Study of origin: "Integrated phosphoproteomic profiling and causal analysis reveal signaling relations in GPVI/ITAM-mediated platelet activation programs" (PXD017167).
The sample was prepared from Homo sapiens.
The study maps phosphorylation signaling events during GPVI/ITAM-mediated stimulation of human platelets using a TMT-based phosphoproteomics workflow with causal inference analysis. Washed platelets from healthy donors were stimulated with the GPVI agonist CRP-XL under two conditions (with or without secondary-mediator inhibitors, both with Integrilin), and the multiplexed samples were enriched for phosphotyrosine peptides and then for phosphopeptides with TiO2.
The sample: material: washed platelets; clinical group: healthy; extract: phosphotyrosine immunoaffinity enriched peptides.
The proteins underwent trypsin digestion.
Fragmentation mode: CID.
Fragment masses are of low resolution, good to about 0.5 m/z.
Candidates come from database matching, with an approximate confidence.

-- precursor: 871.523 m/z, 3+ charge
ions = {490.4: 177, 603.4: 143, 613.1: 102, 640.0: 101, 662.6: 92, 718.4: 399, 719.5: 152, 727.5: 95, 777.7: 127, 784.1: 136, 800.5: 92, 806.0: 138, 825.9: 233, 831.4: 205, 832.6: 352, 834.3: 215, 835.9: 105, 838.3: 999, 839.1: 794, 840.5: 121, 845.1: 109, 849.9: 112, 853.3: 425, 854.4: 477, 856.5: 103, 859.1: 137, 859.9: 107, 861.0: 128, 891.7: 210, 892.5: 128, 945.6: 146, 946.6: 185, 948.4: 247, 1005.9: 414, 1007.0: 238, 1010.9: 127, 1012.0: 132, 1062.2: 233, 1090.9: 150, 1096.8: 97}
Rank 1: (tmt)-RVLLLGSQQAGTTLNLDLGGK(tmt)
Probability: 0.99
Modifications: a TMT 6/10/11-plex tag on the N-terminus and a TMT 6/10/11-plex tag on K21
Formula: C109[13C]8H204N30[15N]2O34
Calculated monoisotopic mass: 2611.5427 Da
Neutral mass: 2611.547 Da
Identified fragments: 490.4 is y3, 603.4 is y4, 718.4 is y5, 831.4 is y6, 945.6 is y7, 1096.8 is b8, 613.1 is b9²⁺, 727.5 is b12²⁺, 891.7 is b15²⁺, 948.4 is b16²⁺, 1005.9 is b17²⁺, 1062.2 is b18²⁺, 1090.9 is b19²⁺, 719.5 is y5 13C